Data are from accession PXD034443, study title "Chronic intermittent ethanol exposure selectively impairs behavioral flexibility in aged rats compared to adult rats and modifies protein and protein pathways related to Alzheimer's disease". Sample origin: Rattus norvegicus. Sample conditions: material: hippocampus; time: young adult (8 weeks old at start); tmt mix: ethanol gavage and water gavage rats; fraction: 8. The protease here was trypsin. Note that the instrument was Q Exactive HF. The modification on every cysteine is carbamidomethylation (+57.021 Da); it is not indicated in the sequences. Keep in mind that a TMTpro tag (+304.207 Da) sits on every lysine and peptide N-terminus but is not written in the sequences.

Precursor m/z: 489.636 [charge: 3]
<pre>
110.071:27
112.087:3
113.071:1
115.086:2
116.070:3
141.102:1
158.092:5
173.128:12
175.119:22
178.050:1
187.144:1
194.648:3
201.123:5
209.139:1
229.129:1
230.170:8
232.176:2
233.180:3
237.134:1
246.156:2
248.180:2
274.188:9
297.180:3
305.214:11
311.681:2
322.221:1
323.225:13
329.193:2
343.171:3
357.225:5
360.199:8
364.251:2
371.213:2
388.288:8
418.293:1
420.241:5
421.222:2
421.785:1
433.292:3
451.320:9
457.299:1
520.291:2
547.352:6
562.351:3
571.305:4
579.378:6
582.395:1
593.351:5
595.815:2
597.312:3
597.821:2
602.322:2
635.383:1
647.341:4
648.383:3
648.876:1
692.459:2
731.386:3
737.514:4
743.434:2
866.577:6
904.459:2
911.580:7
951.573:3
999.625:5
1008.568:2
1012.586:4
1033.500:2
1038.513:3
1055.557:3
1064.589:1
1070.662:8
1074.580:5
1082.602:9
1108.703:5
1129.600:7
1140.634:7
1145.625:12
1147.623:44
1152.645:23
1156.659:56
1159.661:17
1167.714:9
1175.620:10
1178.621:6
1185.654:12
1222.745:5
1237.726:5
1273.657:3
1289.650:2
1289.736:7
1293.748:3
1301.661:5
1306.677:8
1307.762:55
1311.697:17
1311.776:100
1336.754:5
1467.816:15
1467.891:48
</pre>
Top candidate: KQIENAR, good, 90%
Mods: only the fixed ones
Molecular formula: C51[13C]14H113N15[15N]4O18
Calculated mass: 1465.8862 Da
Share of listed intensity explained: 8%
Bonds covered: 5 of 6
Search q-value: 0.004
From protein: C-1-tetrahydrofolate synthase, cytoplasmic (Mthfd1, P27653)
Location: 740-746
Observed mass: 1465.886 Da
Order taken from the database: I3-E4
Labelled peaks:
  112.087 imm(R-NH3)
  158.092 y1-NH3
  175.119 y1
  229.129 y2-NH3
  246.156 y2
  305.214 tag ion
  343.171 y3-NH3
  360.199 y3
  433.292 b2++
  602.322 y5
  737.514 b1